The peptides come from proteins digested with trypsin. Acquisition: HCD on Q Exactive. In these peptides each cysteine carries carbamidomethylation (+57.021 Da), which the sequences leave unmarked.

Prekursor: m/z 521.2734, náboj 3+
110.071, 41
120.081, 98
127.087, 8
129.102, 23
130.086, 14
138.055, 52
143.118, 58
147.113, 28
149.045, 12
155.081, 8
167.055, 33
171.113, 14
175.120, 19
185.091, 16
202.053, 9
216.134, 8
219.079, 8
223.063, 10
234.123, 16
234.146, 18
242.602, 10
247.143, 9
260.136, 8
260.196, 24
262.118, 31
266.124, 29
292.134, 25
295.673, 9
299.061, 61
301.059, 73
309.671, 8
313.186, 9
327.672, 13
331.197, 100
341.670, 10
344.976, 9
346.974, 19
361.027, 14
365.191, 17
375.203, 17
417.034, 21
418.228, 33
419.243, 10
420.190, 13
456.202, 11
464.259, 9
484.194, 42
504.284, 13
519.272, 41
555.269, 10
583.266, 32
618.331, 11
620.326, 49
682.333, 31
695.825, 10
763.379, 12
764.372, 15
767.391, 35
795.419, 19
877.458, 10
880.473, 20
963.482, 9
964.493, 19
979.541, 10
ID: AM(ox)GAHVVLFTTSPSK (99%)
Modifications: oxidation on M2
Mass error: +0.9 ppm
Intensity explained: 55%
Bond coverage: 11 of 14
Observed mass: 1560.798 Da
Fragment assignments:
110.071, 41 imm. H
120.081, 98 imm. F
127.087, 8 none
129.102, 23 y1-H2O
130.086, 14 y1-NH3
138.055, 52 none
143.118, 58 none
147.113, 28 y1
149.045, 12 none
155.081, 8 b2-CH4SO
167.055, 33 none
171.113, 14 none
175.120, 19 none
185.091, 16 int(SP)
202.053, 9 none
216.134, 8 y2-H2O
219.079, 8 b2
223.063, 10 none
234.123, 16 none
234.146, 18 y2
242.602, 10 b5^2
247.143, 9 none
260.136, 8 none
260.196, 24 none
262.118, 31 none
266.124, 29 int(GAH)
292.134, 25 b6^2
295.673, 9 none
299.061, 61 none
301.059, 73 none
309.671, 8 none
313.186, 9 y3-H2O
327.672, 13 none
331.197, 100 y3
341.670, 10 b7^2
344.976, 9 none
346.974, 19 none
361.027, 14 none
365.191, 17 int(GAHV)
375.203, 17 none
417.034, 21 none
418.228, 33 y4
419.243, 10 none
420.190, 13 none
456.202, 11 a5
464.259, 9 none
484.194, 42 b5
504.284, 13 none
519.272, 41 y5
555.269, 10 a6
583.266, 32 b6
618.331, 11 b7-CH4SO
620.326, 49 y6
682.333, 31 b7
695.825, 10 none
763.379, 12 none
764.372, 15 none
767.391, 35 y7
795.419, 19 b8
877.458, 10 none
880.473, 20 y8
963.482, 9 none
964.493, 19 none
979.541, 10 y9